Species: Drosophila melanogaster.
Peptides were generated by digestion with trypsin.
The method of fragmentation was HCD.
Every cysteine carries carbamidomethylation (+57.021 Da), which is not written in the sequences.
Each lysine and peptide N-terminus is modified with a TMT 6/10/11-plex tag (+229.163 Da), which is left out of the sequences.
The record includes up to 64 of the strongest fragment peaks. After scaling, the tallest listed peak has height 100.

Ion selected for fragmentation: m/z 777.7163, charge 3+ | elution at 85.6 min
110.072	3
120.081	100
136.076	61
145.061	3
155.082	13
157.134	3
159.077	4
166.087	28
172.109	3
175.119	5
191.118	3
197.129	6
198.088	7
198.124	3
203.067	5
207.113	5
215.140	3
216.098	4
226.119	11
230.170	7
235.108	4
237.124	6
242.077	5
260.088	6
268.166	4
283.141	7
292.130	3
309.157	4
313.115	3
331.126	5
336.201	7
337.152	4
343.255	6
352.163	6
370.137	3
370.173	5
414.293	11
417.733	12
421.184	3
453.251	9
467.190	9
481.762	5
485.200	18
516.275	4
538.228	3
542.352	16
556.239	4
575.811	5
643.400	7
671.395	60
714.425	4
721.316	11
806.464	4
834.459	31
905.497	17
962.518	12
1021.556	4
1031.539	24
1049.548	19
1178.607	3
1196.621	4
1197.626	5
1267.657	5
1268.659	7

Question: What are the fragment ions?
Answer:
immonium F	120.081
immonium Y	136.076
internal-GS	145.061
internal-PG	155.082
y1	166.087
internal-LT-18	197.129
internal-AGS-18	198.088
internal-SD	203.067
internal-YA-28	207.113
internal-LT	215.140
internal-AGS	216.098
internal-PGA	226.119
whole tag	230.170
internal-YA	235.108
y2	237.124
internal-GSD-18	242.077
internal-GSD	260.088
internal-PGAG	283.141
internal-YAG	292.130
internal-AGSD	331.126
b1	343.255
internal-PGAGS	370.173
b2	414.293
internal-PGAGSD	485.200
b3	542.352
a4	643.400
b4	671.395
y8	721.316
a5	806.464
b5	834.459
b6	905.497
b7	962.518
a8	1021.556
b8-18	1031.539
b8	1049.548
b9-18	1178.607
b9	1196.621
b9 13C	1197.626
b10	1267.657
b10 13C	1268.659

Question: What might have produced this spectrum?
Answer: LAQEYAGSFALTEPGAGSDAF
Confidence: 99%

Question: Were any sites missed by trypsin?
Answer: It has none.

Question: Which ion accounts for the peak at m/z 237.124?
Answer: m/z 237.124 is assigned as y2, that is, the last 2 residues (AF), charge 1+.